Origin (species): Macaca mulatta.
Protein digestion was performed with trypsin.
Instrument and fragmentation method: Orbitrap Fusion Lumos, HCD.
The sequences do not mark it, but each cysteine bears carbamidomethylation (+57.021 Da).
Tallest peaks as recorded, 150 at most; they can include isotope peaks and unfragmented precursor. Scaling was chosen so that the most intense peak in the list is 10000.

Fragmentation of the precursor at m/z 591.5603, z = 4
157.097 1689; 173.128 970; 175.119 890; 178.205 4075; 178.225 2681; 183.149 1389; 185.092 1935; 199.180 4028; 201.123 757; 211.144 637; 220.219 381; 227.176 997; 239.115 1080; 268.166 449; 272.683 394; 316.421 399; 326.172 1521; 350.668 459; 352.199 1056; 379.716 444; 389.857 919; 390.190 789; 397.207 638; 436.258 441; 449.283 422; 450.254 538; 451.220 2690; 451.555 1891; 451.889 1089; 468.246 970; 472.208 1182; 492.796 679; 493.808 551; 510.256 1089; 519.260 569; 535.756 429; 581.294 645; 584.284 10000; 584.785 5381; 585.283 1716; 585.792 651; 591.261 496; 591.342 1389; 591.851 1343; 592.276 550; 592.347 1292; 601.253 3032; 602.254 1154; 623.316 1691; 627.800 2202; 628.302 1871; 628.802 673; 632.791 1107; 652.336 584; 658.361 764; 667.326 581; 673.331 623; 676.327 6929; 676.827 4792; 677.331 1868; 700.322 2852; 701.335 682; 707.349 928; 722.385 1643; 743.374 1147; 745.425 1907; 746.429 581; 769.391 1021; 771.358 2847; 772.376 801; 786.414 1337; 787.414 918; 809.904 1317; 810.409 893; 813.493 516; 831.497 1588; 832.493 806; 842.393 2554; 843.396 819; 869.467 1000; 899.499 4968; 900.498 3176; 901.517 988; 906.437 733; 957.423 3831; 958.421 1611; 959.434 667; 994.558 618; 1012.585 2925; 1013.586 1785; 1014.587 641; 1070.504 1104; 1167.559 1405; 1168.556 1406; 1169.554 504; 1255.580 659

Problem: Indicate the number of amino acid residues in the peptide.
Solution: 21 residues long.

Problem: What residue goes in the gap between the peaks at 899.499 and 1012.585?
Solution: A difference of 113.086 is observed; it matches leucine or isoleucine (L/I), residue mass 113.084.

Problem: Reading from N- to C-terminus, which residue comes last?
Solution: Arginine, i.e. R.

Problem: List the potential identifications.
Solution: LLQDKFPGIPSPLDAAVECHR [very high]

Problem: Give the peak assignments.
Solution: int PS-CO 157.097, y1 175.119, int IP-CO 183.149, int PS 185.092, a2 199.180, int IP 211.144, b2 227.176, int PGI 268.166, int PLD 326.172, y5 2+ 350.668, y10 3+ 389.857, y10 3+ isotope 390.190, int PLDA 397.207, b8 2+ 450.254, y12 3+ 451.220, y12 3+ isotope 451.555, y12 3+ 2nd isotope 451.889, int PLDAA 468.246, y3 472.208, int PSPLD 510.256, int QDKF 519.260, y9 2+ 535.756, int PSPLDA 581.294, y10 2+ 584.284, y10 2+ isotope 584.785, y10 2+ 2nd isotope 585.283, y4 601.253, y4 isotope 602.254, y11 2+ 627.800, y11 2+ isotope 628.302, y11 2+ 2nd isotope 628.802, y12-H2O 2+ 667.326, y12 2+ 676.327, y12 2+ isotope 676.827, y12 2+ 2nd isotope 677.331, y5 700.322, b6 745.425, b6 isotope 746.429, y6 771.358, y15 2+ 809.904, y15 2+ isotope 810.409, y7 842.393, y7 isotope 843.396, b8 899.499, b8 isotope 900.498, y8 957.423, y8 isotope 958.421, b9 1012.585, b9 isotope 1013.586, b9 2nd isotope 1014.587, y9 1070.504, y10 1167.559, y10 isotope 1168.556, y10 2nd isotope 1169.554

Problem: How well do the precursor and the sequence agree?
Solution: That is an error of +0.7 ppm, since the calculated m/z is 591.5599.